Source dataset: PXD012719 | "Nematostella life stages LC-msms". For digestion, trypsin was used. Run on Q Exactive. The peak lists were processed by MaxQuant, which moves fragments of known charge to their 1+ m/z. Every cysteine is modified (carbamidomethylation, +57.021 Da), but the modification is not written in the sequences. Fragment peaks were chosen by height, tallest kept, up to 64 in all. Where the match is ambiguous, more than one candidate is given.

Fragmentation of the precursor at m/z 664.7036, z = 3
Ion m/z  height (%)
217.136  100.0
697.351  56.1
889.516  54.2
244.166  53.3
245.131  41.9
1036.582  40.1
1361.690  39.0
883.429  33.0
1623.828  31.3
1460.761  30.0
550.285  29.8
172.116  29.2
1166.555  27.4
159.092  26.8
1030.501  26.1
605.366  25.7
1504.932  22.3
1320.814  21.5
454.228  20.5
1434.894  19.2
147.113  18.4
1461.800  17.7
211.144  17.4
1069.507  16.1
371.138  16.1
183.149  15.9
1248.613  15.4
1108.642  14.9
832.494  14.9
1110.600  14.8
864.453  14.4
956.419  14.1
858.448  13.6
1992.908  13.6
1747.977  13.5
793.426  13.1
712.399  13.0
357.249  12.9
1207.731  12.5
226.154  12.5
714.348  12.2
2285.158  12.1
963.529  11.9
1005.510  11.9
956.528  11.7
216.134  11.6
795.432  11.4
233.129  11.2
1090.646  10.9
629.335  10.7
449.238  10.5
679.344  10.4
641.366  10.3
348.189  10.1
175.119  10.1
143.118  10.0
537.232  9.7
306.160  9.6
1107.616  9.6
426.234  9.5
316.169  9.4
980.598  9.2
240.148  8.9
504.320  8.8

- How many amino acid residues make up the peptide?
  19 amino acid residues.

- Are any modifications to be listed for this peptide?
  None to report.

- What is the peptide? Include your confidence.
  MLASKPSVAAFGNLTFLPK - high

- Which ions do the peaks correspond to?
  y(1) 147.11; a(2) 217.14; y(2)-H2O 226.15; y(2) 244.17; b(2) 245.13; b(3) 316.17; y(3) 357.25; internal PSVAA 426.23; y(4) 504.32; y(5) 605.37; y(7) 832.49; y(8) 889.52; b(10) 956.53; y(9) 1036.58; y(10) 1107.62; y(14) 1461.80; y(17) 1747.98

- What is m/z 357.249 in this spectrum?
  Ion y(3) is the peak at m/z 357.249: the last 3 residues (LPK), charge 1+.

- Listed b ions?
  b2, b3 and b10.

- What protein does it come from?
  Mitochondrial-processing peptidase subunit alpha (NEMVEDRAFT_v1g11103, A7SBN5), residues 458 to 476.